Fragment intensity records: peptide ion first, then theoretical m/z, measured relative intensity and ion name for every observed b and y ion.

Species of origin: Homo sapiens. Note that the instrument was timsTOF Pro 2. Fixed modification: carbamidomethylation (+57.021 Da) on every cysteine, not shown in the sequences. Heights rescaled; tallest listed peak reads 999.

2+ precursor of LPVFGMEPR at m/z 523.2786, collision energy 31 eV
MZ = 211.144 intensity = 491 annotation = b2
MZ = 272.172 intensity = 663 annotation = y2
MZ = 310.213 intensity = 215 annotation = b3
MZ = 401.214 intensity = 207 annotation = y3
MZ = 457.281 intensity = 86 annotation = b4
MZ = 532.255 intensity = 715 annotation = y4
MZ = 589.276 intensity = 181 annotation = y5
MZ = 736.345 intensity = 999 annotation = y6
MZ = 835.413 intensity = 603 annotation = y7
MZ = 932.466 intensity = 413 annotation = y8

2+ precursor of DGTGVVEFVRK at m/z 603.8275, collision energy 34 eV
MZ = 303.214 intensity = 349 annotation = y2
MZ = 331.125 intensity = 365 annotation = b4
MZ = 402.282 intensity = 137 annotation = y3
MZ = 430.193 intensity = 460 annotation = b5
MZ = 529.262 intensity = 122 annotation = b6
MZ = 549.351 intensity = 111 annotation = y4
MZ = 678.393 intensity = 698 annotation = y5
MZ = 777.462 intensity = 999 annotation = y6
MZ = 876.530 intensity = 507 annotation = y7
MZ = 933.552 intensity = 735 annotation = y8

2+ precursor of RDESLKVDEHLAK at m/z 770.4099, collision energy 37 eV
MZ = 272.135 intensity = 450 annotation = b2
MZ = 331.234 intensity = 487 annotation = y3
MZ = 401.178 intensity = 999 annotation = b3
MZ = 488.210 intensity = 275 annotation = b4
MZ = 597.336 intensity = 674 annotation = y5
MZ = 729.389 intensity = 150 annotation = b6
MZ = 811.431 intensity = 575 annotation = y7
MZ = 943.484 intensity = 387 annotation = b8
MZ = 1052.610 intensity = 450 annotation = y9
MZ = 1072.527 intensity = 400 annotation = b9
MZ = 1209.586 intensity = 637 annotation = b10
MZ = 1383.711 intensity = 287 annotation = y12

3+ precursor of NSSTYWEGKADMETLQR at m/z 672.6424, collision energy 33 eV
MZ = 289.114 intensity = 433 annotation = b3
MZ = 303.178 intensity = 699 annotation = y2
MZ = 416.262 intensity = 482 annotation = y3
MZ = 517.309 intensity = 999 annotation = y4
MZ = 546.279 intensity = 342 annotation = y9^2
MZ = 553.225 intensity = 105 annotation = b5
MZ = 574.790 intensity = 140 annotation = y10^2
MZ = 639.311 intensity = 699 annotation = y11^2
MZ = 646.352 intensity = 140 annotation = y5
MZ = 732.351 intensity = 901 annotation = y12^2
MZ = 777.392 intensity = 70 annotation = y6
MZ = 813.883 intensity = 175 annotation = y13^2
MZ = 864.406 intensity = 91 annotation = y14^2
MZ = 892.419 intensity = 280 annotation = y7
MZ = 907.923 intensity = 272 annotation = y15^2
MZ = 921.404 intensity = 154 annotation = b16^2
MZ = 963.456 intensity = 224 annotation = y8
MZ = 1091.551 intensity = 70 annotation = y9
MZ = 1148.573 intensity = 265 annotation = y10
MZ = 1277.615 intensity = 259 annotation = y11

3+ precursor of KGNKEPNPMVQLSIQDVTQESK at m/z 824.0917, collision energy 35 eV
MZ = 296.650 intensity = 171 annotation = y5^2
MZ = 346.185 intensity = 59 annotation = y6^2
MZ = 363.187 intensity = 283 annotation = y3
MZ = 428.262 intensity = 128 annotation = b4
MZ = 433.230 intensity = 128 annotation = b8^2
MZ = 467.727 intensity = 326 annotation = y8^2
MZ = 491.246 intensity = 315 annotation = y4
MZ = 498.750 intensity = 801 annotation = b9^2
MZ = 548.284 intensity = 999 annotation = b10^2
MZ = 557.304 intensity = 75 annotation = b5
MZ = 567.786 intensity = 427 annotation = y10^2
MZ = 592.294 intensity = 705 annotation = y5
MZ = 612.314 intensity = 999 annotation = b11^2
MZ = 624.328 intensity = 134 annotation = y11^2
MZ = 668.856 intensity = 577 annotation = b12^2
MZ = 688.357 intensity = 182 annotation = y12^2
MZ = 691.362 intensity = 251 annotation = y6
MZ = 712.372 intensity = 550 annotation = b13^2
MZ = 737.891 intensity = 59 annotation = y13^2
MZ = 768.400 intensity = 128 annotation = b7
MZ = 768.914 intensity = 53 annotation = b14^2
MZ = 806.389 intensity = 59 annotation = y7
MZ = 832.943 intensity = 219 annotation = b15^2
MZ = 890.457 intensity = 235 annotation = b16^2
MZ = 934.448 intensity = 59 annotation = y8
MZ = 939.991 intensity = 246 annotation = b17^2
MZ = 957.485 intensity = 315 annotation = y17^2
MZ = 990.515 intensity = 64 annotation = b18^2
MZ = 996.493 intensity = 69 annotation = b9
MZ = 1047.532 intensity = 342 annotation = y9
MZ = 1095.562 intensity = 235 annotation = b10
MZ = 1119.065 intensity = 128 annotation = b20^2
MZ = 1134.564 intensity = 411 annotation = y10
MZ = 1162.581 intensity = 203 annotation = b21^2
MZ = 1171.586 intensity = 155 annotation = y21^2
MZ = 1223.620 intensity = 128 annotation = b11
MZ = 1247.648 intensity = 507 annotation = y11
MZ = 1336.704 intensity = 53 annotation = b12
MZ = 1375.706 intensity = 139 annotation = y12
MZ = 1423.736 intensity = 310 annotation = b13
MZ = 1474.775 intensity = 53 annotation = y13

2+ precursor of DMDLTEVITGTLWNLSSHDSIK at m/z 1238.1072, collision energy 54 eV
MZ = 347.229 intensity = 414 annotation = y3
MZ = 362.102 intensity = 804 annotation = b3
MZ = 462.256 intensity = 280 annotation = y4
MZ = 475.186 intensity = 439 annotation = b4
MZ = 576.233 intensity = 621 annotation = b5
MZ = 599.315 intensity = 305 annotation = y5
MZ = 686.347 intensity = 244 annotation = y6
MZ = 705.276 intensity = 719 annotation = b6
MZ = 773.379 intensity = 280 annotation = y7
MZ = 804.344 intensity = 999 annotation = b7
MZ = 886.463 intensity = 122 annotation = y8
MZ = 917.428 intensity = 682 annotation = b8
MZ = 1000.506 intensity = 244 annotation = y9
MZ = 1018.476 intensity = 268 annotation = b9
MZ = 1075.498 intensity = 317 annotation = b10
MZ = 1176.545 intensity = 439 annotation = b11
MZ = 1186.585 intensity = 268 annotation = y10
MZ = 1299.669 intensity = 366 annotation = y11
MZ = 1457.738 intensity = 146 annotation = y13
MZ = 1558.786 intensity = 548 annotation = y14
MZ = 1589.752 intensity = 207 annotation = b14
MZ = 1671.870 intensity = 439 annotation = y15

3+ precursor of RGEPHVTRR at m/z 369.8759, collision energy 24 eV
MZ = 289.146 intensity = 999 annotation = b5^2
MZ = 343.172 intensity = 247 annotation = b3
MZ = 383.228 intensity = 495 annotation = y6^2
MZ = 432.268 intensity = 348 annotation = y3
MZ = 440.225 intensity = 715 annotation = b4
MZ = 476.260 intensity = 578 annotation = y8^2
MZ = 531.336 intensity = 293 annotation = y4
MZ = 577.284 intensity = 376 annotation = b5
MZ = 676.353 intensity = 92 annotation = b6
MZ = 777.400 intensity = 220 annotation = b7

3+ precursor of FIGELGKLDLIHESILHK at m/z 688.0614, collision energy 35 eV
MZ = 261.160 intensity = 644 annotation = b2
MZ = 284.172 intensity = 111 annotation = y2
MZ = 318.181 intensity = 566 annotation = b3
MZ = 397.256 intensity = 122 annotation = y3
MZ = 432.240 intensity = 566 annotation = y7^2
MZ = 447.224 intensity = 621 annotation = b4
MZ = 487.271 intensity = 544 annotation = b9^2
MZ = 488.782 intensity = 522 annotation = y8^2
MZ = 510.340 intensity = 366 annotation = y4
MZ = 545.324 intensity = 422 annotation = y9^2
MZ = 560.308 intensity = 244 annotation = b5
MZ = 597.372 intensity = 111 annotation = y5
MZ = 600.355 intensity = 266 annotation = b11^2
MZ = 726.414 intensity = 999 annotation = y6
MZ = 733.406 intensity = 899 annotation = b13^2
MZ = 745.424 intensity = 300 annotation = b7
MZ = 751.938 intensity = 477 annotation = y13^2
MZ = 808.480 intensity = 988 annotation = y14^2
MZ = 863.473 intensity = 233 annotation = y7
MZ = 873.001 intensity = 322 annotation = y15^2
MZ = 890.006 intensity = 488 annotation = b16^2
MZ = 901.512 intensity = 943 annotation = y16^2
MZ = 958.054 intensity = 411 annotation = y17^2
MZ = 958.536 intensity = 255 annotation = b17^2
MZ = 973.535 intensity = 344 annotation = b9
MZ = 976.557 intensity = 377 annotation = y8
MZ = 1086.619 intensity = 122 annotation = b10
MZ = 1199.703 intensity = 710 annotation = b11
MZ = 1204.668 intensity = 377 annotation = y10
MZ = 1317.753 intensity = 122 annotation = y11
MZ = 1502.869 intensity = 688 annotation = y13

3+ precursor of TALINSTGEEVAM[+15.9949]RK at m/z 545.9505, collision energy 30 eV
MZ = 286.176 intensity = 223 annotation = b3
MZ = 450.249 intensity = 81 annotation = y3
MZ = 468.234 intensity = 310 annotation = y8^2
MZ = 518.758 intensity = 999 annotation = y9^2
MZ = 521.286 intensity = 242 annotation = y4
MZ = 562.274 intensity = 602 annotation = y10^2
MZ = 619.296 intensity = 310 annotation = y11^2
MZ = 620.355 intensity = 192 annotation = y5
MZ = 675.838 intensity = 478 annotation = y12^2
MZ = 732.380 intensity = 205 annotation = y13^2
MZ = 878.440 intensity = 279 annotation = y7
MZ = 935.461 intensity = 230 annotation = y8
MZ = 1016.490 intensity = 68 annotation = b10
MZ = 1036.509 intensity = 62 annotation = y9
MZ = 1123.541 intensity = 254 annotation = y10
MZ = 1237.584 intensity = 267 annotation = y11

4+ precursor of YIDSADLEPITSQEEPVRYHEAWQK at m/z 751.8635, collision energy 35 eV
MZ = 277.155 intensity = 754 annotation = b2
MZ = 461.251 intensity = 678 annotation = y3
MZ = 532.288 intensity = 886 annotation = y4
MZ = 550.251 intensity = 188 annotation = b5
MZ = 661.330 intensity = 509 annotation = y5
MZ = 665.278 intensity = 886 annotation = b6
MZ = 778.362 intensity = 188 annotation = b7
MZ = 850.413 intensity = 415 annotation = y13^2
MZ = 893.929 intensity = 433 annotation = y14^2
MZ = 944.453 intensity = 509 annotation = y15^2
MZ = 1000.995 intensity = 999 annotation = y16^2
MZ = 1049.521 intensity = 754 annotation = y17^2
MZ = 1170.585 intensity = 245 annotation = y19^2
MZ = 1365.638 intensity = 641 annotation = b23^2